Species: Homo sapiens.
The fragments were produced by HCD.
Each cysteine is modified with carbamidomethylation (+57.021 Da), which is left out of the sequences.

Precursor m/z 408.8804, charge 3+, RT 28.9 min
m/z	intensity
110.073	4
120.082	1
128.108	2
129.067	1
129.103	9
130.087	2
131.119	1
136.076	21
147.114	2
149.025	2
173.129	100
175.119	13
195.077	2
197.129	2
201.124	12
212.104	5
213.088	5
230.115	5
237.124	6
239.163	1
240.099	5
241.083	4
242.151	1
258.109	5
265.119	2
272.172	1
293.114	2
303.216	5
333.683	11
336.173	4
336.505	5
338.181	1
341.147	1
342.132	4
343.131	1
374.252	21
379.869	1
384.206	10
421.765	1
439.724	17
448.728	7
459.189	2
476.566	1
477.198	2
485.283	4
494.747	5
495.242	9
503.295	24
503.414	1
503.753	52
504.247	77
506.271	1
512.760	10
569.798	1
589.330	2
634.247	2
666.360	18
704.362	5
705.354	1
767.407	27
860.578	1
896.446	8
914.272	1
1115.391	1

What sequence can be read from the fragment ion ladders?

The precursor ion (m/z 408.8804, charge 3+) has a neutral mass of 1223.619 Da.

y series from the C-terminal end, starting value H2O + H+ (19.018):
y1 175.119: +156.101 = R
y2 303.216: +128.097 = K
y3 374.252: +71.036 = A
y4 503.295: +129.043 = E
y5 666.360: +163.065 = Y
y6 767.407: +101.047 = T
y7 896.446: +129.039 = E
Subtract the last y ion from the whole peptide (MH+): 328.18 = a gap, left open

Result: [328.18]ETYEAKR, incomplete where a mass is shown.

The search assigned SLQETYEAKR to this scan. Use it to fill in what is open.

Gap 328.18 -> SLQ (328.175)
The peptide's calculated mass is 1223.615 Da.

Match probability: 99%
Identified fragments: {"175.119": "y(1)", "303.216": "y(2)", "374.252": "y(3)", "503.295": "y(4)", "666.360": "y(5)", "333.683": "y(5)++", "767.407": "y(6)", "384.206": "y(6)++", "896.446": "y(7)", "448.728": "y(7)++", "512.760": "y(8)++", "379.869": "y(9)+++", "201.124": "b(2)", "485.283": "y(4)-H2O", "439.724": "y(7)-H2O++", "503.753": "y(8)-H2O++", "504.247": "y(8)-NH3++", "173.129": "a(2)", "230.115": "int. QE-CO", "237.124": "int. TY-CO", "240.099": "int. QE-H2O", "242.151": "int. LQ", "258.109": "int. QE", "265.119": "int. TY", "293.114": "int. YE", "136.076": "imm(Y)"}